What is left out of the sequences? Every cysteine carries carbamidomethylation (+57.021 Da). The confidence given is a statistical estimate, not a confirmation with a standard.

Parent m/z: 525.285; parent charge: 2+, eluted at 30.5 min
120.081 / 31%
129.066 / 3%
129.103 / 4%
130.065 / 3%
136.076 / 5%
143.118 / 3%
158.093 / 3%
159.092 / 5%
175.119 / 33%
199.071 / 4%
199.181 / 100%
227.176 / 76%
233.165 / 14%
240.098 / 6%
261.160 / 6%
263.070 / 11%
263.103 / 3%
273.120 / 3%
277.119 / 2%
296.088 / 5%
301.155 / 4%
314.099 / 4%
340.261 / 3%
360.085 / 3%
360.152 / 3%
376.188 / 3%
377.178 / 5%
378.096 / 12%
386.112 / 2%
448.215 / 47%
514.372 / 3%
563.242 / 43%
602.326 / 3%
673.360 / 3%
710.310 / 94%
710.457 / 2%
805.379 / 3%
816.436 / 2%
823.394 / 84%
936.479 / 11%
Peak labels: y1 +R = 175.119 | y3 +SD = 377.178 | y4 +A = 448.215 | y6 +S[Formyl]F = 710.310 | y7 +I = 823.394 | y8 +L = 936.479 | b2 +LL = 227.176 | b3 +I = 340.261 | y1-NH3 = 158.093 | y2-NH3 = 273.120 | y3-NH3 = 360.152 | y7-H2O = 805.379 | a2 = 199.181 | int. S[Formyl]F = 263.103 | int. IS[Formyl]F = 376.188 | immonium F = 120.081
First choice: LLIS[Formyl]FASDR 85%; alternatively anything else 15%
PTMs: formylation on S4 | Chemical formula: C47H76N12O15 | Calculated monoisotopic mass: 1048.5553 Da | Matched intensity: 77% | Bonds covered: 6 of 8 | Source protein: ATP-binding cassette sub-family C member 2 (ABCC2, Q92887) | Location: 345-353 | Neutral mass: 1048.555 Da | Stretches of unproven order: S4-F5, S7-D8

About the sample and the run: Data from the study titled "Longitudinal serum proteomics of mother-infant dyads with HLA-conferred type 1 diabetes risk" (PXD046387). Sampled organism(s): Homo sapiens. Experimental condition: material: cord blood serum; clinical group: HLA-conferred type 1 diabetes risk; time: birth. Proteolysis was carried out with trypsin. Spectra were recorded on Q Exactive HF using HCD fragmentation.